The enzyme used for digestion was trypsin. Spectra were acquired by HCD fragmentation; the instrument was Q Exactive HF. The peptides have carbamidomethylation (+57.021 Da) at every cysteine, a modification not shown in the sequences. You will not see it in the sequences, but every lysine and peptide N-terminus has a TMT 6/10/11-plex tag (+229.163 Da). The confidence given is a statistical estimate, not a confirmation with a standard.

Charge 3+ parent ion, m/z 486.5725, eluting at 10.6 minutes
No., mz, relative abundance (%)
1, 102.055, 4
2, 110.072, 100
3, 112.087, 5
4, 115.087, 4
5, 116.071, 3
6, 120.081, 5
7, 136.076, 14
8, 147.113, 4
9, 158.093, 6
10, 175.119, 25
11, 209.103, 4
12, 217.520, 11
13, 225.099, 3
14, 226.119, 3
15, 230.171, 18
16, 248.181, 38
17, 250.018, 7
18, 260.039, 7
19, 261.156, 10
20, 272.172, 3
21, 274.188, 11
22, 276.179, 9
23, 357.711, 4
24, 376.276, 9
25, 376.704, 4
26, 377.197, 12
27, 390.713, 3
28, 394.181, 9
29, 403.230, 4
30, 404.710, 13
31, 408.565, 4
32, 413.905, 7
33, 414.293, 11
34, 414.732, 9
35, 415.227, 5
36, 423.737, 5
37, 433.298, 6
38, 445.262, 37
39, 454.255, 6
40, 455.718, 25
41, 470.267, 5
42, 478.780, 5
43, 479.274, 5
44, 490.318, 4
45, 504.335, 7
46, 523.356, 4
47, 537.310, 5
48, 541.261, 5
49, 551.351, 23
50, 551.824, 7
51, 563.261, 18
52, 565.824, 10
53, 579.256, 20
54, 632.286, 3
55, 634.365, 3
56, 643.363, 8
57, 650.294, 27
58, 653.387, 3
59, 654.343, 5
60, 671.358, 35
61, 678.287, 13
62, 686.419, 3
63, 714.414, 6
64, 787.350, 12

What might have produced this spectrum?
TNPEHASDAMR
Posterior probability: 99%

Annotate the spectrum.
110.072 imm. H, 445.262 b2, 671.358 b4, 650.294 y6, 175.119 y1, 579.256 y5, 230.171 cleaved tag, 404.710 b5++, 787.350 y7, 377.197 y3, 394.181 y7++, 643.363 a4, 158.093 y1-NH3, 541.261 b8++, 112.087 imm. R-NH3, 102.055 imm. E, 209.103 internal-HA, 632.286 y6-H2O